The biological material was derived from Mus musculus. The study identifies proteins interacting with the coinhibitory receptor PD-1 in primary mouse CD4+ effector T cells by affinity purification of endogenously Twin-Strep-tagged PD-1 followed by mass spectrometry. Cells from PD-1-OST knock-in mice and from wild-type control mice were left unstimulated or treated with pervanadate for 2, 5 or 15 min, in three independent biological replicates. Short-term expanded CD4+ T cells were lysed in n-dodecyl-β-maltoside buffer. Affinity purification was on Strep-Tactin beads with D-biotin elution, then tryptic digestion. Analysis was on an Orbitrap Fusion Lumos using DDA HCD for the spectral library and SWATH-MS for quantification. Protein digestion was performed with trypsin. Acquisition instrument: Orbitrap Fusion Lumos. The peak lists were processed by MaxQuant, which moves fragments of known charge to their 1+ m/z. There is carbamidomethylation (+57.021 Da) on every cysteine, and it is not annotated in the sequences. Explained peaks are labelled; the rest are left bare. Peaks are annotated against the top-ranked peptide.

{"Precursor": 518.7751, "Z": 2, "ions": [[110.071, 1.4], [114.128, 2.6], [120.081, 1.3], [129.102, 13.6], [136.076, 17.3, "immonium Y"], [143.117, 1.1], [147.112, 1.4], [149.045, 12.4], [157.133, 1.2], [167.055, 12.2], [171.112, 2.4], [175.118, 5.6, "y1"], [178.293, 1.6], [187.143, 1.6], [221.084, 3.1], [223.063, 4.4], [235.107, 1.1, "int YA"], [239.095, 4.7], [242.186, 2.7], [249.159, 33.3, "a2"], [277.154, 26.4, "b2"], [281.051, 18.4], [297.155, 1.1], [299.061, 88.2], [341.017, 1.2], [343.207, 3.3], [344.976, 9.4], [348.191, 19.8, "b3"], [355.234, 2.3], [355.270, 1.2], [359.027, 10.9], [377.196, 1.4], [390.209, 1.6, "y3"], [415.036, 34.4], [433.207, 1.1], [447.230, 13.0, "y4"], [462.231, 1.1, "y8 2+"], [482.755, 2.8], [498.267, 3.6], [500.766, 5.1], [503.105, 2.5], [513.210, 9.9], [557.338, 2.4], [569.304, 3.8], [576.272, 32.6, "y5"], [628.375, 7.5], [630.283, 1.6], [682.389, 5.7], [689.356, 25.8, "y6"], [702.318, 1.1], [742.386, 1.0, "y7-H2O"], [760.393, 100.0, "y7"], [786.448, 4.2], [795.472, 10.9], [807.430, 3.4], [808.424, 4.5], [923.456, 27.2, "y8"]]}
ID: IYAIEGTNR, probability 99%
Modifications: none; Elemental formula: C45H73N13O15; Mass error: +0.7 ppm; Explained intensity: 50%; Protein: Integrin alpha-L (Itgal, P24063); Protein positions: 329-337